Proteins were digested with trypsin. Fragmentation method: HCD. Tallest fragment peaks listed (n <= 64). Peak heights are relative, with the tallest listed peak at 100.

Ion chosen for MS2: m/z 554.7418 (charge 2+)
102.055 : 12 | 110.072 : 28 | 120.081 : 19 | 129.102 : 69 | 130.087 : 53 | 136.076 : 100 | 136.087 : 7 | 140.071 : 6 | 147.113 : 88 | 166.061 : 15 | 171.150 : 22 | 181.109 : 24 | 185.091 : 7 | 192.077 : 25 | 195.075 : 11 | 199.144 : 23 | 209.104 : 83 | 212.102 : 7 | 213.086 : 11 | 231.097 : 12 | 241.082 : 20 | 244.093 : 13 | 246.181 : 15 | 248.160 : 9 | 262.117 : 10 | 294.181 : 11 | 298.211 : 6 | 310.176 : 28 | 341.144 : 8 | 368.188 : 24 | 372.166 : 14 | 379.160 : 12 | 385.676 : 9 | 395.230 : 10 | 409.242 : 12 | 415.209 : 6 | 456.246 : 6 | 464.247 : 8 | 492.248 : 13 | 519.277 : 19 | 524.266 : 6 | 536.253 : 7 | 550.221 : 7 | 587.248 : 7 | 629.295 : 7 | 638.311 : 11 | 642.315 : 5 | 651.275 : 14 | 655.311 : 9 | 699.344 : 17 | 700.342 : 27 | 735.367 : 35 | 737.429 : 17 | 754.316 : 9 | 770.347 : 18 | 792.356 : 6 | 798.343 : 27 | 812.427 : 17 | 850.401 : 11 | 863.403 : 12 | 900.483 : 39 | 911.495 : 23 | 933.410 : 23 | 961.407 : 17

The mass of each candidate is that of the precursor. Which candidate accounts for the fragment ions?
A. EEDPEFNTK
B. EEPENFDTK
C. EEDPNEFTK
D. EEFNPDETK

Answer: C
How many b and y ions does each candidate match? 6 for A, 3 for B, 8 for C and 3 for D.

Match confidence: 99%
Ion assignments: y1 = 147.113 | y2 = 248.160 | y3 = 395.230 | y4 = 524.266 | y5 = 638.311 | y6 = 735.367 | y6 2+ = 368.188 | y7 = 850.401 | y1-H2O = 129.102 | y1-NH3 = 130.087 | b2-H2O = 241.082 | a1 = 102.055 | a2 = 231.097 | int PNE = 341.144 | imm F = 120.081